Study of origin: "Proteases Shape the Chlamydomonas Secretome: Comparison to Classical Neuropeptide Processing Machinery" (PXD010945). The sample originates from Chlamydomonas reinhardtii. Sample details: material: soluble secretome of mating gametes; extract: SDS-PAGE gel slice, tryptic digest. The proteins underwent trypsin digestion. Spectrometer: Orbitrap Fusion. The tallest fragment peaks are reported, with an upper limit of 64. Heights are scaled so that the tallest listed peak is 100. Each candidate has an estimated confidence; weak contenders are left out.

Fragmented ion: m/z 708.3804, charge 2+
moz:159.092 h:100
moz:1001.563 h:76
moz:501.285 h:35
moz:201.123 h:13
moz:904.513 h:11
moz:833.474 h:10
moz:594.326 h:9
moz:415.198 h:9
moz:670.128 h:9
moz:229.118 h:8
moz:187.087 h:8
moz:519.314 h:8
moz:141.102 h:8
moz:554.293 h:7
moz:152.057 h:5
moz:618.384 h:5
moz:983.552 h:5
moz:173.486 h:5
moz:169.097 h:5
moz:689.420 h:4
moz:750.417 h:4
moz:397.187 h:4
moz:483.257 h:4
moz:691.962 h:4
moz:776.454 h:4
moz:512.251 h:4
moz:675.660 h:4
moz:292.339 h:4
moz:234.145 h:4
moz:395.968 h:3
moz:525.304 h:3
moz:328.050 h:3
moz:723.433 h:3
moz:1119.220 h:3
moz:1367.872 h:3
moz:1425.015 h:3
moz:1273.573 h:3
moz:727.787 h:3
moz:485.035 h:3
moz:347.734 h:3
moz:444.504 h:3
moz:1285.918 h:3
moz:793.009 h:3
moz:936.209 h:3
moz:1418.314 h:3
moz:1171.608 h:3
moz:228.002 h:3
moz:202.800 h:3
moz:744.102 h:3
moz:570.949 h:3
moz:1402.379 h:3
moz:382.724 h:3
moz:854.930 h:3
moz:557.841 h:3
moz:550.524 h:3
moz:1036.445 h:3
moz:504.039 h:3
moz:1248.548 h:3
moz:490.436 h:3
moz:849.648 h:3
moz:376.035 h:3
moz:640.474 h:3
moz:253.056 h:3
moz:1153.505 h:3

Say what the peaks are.
| m/z | ion |
|---|---|
| 234.145 | y2 |
| 519.314 | y5 |
| 618.384 | y6 |
| 689.420 | y7 |
| 776.454 | y8 |
| 833.474 | y9 |
| 904.513 | y10 |
| 1001.563 | y11 |
| 501.285 | y11^2+ |
| 594.326 | y12^2+ |
| 229.118 | b2 |
| 415.198 | b3 |
| 512.251 | b4 |
| 983.552 | y11-18 |
| 397.187 | b3-18 |
| 201.123 | a2 |
| 141.102 | PA-28 internal |
| 169.097 | PA internal |
| 483.257 | PAGSAV internal |
| 159.092 | immonium W |

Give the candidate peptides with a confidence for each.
{"DLWPAGSAVATLSK": "99%"}

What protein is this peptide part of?
Uncharacterized protein (CHLRE_12g517150v5, A8J6A7), residues 295 to 308; the same sequence is also encoded elsewhere (other genes: 1).